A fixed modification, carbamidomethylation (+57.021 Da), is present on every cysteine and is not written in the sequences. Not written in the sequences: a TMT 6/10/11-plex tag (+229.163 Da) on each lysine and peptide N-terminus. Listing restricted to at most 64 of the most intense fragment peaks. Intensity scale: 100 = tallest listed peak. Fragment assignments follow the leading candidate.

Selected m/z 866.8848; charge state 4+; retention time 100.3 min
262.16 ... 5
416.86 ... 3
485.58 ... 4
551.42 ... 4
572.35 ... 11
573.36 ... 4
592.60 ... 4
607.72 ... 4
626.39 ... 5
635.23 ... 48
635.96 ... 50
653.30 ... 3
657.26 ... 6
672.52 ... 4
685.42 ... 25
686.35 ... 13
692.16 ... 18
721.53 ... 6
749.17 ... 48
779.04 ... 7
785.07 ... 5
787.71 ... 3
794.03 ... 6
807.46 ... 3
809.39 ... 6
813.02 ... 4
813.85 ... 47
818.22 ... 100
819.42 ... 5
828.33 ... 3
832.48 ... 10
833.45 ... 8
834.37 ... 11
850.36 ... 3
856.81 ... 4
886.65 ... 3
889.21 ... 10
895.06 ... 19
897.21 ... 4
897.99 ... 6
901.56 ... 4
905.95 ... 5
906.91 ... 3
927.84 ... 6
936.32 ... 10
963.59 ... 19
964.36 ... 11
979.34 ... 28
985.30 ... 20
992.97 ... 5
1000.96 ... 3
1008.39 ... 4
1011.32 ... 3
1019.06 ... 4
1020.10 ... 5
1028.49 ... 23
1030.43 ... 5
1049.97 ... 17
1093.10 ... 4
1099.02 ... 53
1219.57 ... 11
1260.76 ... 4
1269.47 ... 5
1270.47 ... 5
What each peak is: {"y2+": 262.16, "y10++": 551.42, "b4+": 572.35, "b4+ M+1": 573.36, "y12++": 635.23, "b5+": 685.42, "b5+ M+1": 686.35, "y13++": 692.16, "y14++": 749.17, "b6+": 832.48, "b7-H3PO4+": 901.56, "y16++": 905.95, "b14-H3PO4++": 936.32, "y17++": 963.59, "b14++": 985.30, "b15-H3PO4++": 992.97, "b16-H3PO4++ or y27-NH3+++": 1049.97, "y12+": 1269.47, "y12+ M+1": 1270.47}
Interpretation: ASALLFS[+79.9663]S[+79.9663]DEEDQWNIPASQTHLASDSR
Assignment confidence: 90%
Molecular formula: C139[13C]4H221N38[15N]O57P2; Calculated mass: 3463.5173 Da; Precursor error: -2.1 ppm; Explained intensity: 35%; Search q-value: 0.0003; Measured neutral mass: 3463.510 Da; Residues the ladder does not order: A1-L4, S7-E11, Q13-W14, P17-A18, S19-D26, S27-R28

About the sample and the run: Biological source: Homo sapiens. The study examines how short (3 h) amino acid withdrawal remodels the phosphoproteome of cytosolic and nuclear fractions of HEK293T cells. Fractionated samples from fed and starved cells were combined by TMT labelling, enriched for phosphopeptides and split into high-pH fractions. Nuclear/cytosolic fractionation; LysC/trypsin digestion, TMT labelling and pooling, Fe-NTA phosphopeptide enrichment, high-pH reversed-phase fractionation (6 fractions); nanoLC on Accucore150 C18, Orbitrap Fusion Lumos, SPS-MS3 TMT. Sample conditions: strain: HEK293T; material: cells; extract: phosphopeptide enrichment (Fe-NTA); fraction: 5. The digest was prepared with trypsin. Precursors were fragmented using CID; instrument: Orbitrap Fusion Lumos. Expect fragment mass errors of up to 0.5 m/z.